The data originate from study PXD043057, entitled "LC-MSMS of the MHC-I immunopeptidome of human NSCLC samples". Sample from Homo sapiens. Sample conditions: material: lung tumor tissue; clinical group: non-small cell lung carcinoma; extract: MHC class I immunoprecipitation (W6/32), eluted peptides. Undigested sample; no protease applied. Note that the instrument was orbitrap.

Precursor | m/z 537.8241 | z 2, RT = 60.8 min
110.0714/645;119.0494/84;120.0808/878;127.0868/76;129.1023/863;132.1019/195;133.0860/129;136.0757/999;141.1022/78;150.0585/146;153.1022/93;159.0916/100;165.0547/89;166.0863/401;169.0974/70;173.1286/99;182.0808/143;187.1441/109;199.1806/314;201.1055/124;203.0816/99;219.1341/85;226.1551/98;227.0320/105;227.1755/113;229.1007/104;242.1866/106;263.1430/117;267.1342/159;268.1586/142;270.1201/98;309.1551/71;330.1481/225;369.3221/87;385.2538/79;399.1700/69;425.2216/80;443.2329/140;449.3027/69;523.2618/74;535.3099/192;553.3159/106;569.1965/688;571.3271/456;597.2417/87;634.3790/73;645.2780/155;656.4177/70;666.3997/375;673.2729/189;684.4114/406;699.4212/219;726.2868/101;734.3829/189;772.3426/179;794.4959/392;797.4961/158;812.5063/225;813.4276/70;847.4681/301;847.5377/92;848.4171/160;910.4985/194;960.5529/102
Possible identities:
* KPMTLKLIM	90%
PTMs: none
Elemental formula: C49H91N11O11S2
Cleavages seen: 5 of 8
Protein's organism: Homo sapiens
Observed mass: 1073.634 Da
Fragment ions: 150.0585 [y1]; 226.1551 [b2]; 263.1430 [y2]; 553.3159 [b5-H2O]; 571.3271 [b5]; 699.4212 [b6]; 794.4959 [b7-H2O]; 812.5063 [b7]